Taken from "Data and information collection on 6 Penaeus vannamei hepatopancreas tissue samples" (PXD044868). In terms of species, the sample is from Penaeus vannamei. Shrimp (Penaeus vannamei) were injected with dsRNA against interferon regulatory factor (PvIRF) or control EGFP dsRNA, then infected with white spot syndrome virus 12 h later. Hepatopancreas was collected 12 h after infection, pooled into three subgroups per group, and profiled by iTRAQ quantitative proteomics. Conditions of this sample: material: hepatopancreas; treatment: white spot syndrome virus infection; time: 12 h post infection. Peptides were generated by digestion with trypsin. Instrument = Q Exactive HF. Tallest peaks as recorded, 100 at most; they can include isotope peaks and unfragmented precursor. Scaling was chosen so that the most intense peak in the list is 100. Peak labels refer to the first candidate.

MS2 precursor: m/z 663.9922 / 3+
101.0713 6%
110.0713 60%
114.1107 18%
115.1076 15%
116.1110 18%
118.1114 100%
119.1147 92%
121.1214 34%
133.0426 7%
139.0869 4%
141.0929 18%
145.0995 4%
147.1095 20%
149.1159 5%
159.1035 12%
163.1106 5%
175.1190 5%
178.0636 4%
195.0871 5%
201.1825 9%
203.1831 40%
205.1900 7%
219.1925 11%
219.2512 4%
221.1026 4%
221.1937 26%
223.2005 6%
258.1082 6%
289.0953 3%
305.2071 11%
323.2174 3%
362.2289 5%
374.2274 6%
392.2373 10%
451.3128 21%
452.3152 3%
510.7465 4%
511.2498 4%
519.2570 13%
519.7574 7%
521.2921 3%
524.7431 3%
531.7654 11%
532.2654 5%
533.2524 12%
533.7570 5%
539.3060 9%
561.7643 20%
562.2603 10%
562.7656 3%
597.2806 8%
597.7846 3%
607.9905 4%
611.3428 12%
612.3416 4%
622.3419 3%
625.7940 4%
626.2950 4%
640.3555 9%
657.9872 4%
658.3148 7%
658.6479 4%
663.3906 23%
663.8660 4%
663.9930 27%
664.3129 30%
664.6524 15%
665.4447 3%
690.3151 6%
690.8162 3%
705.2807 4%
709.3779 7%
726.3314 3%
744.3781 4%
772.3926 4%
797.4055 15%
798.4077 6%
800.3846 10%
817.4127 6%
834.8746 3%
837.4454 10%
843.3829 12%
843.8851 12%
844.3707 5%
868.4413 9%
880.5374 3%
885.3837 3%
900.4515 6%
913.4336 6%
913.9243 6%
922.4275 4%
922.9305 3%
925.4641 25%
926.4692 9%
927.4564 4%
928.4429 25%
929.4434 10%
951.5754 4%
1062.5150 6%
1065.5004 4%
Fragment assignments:
451.3128: y1
611.3428: y2
797.4055: y4
868.4413: y5
925.4641: y6
1062.5150: y7
531.7654: y7²⁺
726.3314: y10²⁺
392.2373: b1
539.3060: b2
640.3555: b3
800.3846: b4
928.4429: b5
1065.5004: b6
533.2524: b6²⁺
561.7643: b7²⁺
597.2806: b8²⁺
625.7940: b9²⁺
690.3151: b10²⁺
521.2921: b2-H2O
622.3419: b3-H2O
524.7431: b6-NH3²⁺
772.3926: a4
900.4515: a5
657.9872: p-H2O³⁺
658.3148: p-NH3³⁺
663.9930: p³⁺
195.0871: HG internal
258.1082: AGE internal
289.0953: C(cam)Q internal
101.0713: immonium Q
110.0713: immonium H
133.0426: immonium C(cam)
305.2071: whole tag
114.1107: reporter ion
115.1076: reporter ion
116.1110: reporter ion
118.1114: reporter ion
119.1147: reporter ion
121.1214: reporter ion
452.3152: y1 M+1
532.2654: y7²⁺ M+1
533.7570: b6²⁺ M+1
597.7846: b8²⁺ M+1
612.3416: y2 M+1
626.2950: b9²⁺ M+1
658.6479: p-NH3³⁺ M+1
690.8162: b10²⁺ M+1
798.4077: y4 M+1
926.4692: y6 M+1
929.4434: b5 M+1
Ranked matches:
1. (itraq8)-SFTC(cam)QHGAGEC(cam)K(itraq8) (confidence 99%)
Molecular formula: C69[13C]14H132N24[15N]2O26S2; Precursor error: -5.5 ppm; Explained intensity: 63%; Bond coverage: 11 of 11; Specificity: one end was not made by the enzyme; Stretches of unproven order: none